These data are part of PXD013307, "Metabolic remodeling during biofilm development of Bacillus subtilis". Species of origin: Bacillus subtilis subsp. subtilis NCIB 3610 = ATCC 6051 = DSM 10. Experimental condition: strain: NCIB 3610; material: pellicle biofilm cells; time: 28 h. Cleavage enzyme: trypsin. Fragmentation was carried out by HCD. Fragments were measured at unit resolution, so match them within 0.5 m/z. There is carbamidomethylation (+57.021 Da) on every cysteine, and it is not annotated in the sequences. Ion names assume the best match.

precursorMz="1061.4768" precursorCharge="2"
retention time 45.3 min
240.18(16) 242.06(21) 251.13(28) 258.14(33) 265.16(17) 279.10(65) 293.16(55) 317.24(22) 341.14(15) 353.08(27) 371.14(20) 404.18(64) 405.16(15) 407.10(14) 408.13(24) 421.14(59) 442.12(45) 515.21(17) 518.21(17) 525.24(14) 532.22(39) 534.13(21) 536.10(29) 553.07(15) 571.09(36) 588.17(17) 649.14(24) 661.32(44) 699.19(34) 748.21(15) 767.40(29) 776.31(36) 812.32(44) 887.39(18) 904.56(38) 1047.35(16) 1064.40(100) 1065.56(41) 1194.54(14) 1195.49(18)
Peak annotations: 242.06: y(2)-18 | 251.13: a(2) | 279.10: b(2) | 317.24: y(3) | 404.18: y(4) | 405.16: y(4) isotope | 442.12: b(3) | 515.21: y(5)-17 | 532.22: y(5) | 553.07: b(4)-18 | 571.09: b(4) | 661.32: y(6) | 699.19: b(5) | 767.40: y(13)-18^2 | 776.31: y(7) | 812.32: b(6) | 887.39: y(8)-17 | 904.56: y(8) | 1047.35: y(9)-17 | 1064.40: y(9) | 1065.56: y(9) isotope | 1194.54: y(10)-17
Ranking:
* YDYEQLVFCQDEQSGLK - very strong, 99%
PTMs: only the fixed ones; Chemical formula: C93H136N22O33S; Monoisotopic mass: 2120.9361 Da; Error: +1.4 ppm; Intensity explained: 64%; Bond coverage: 12 of 16; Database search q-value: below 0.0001; Source protein: Leucine dehydrogenase (yqiT, P54531); Protein positions: 10-26; Organism: Bacillus subtilis; Measured neutral mass: 2120.939 Da; Order taken from the database: Y1-D2, V7-F8, G15-K17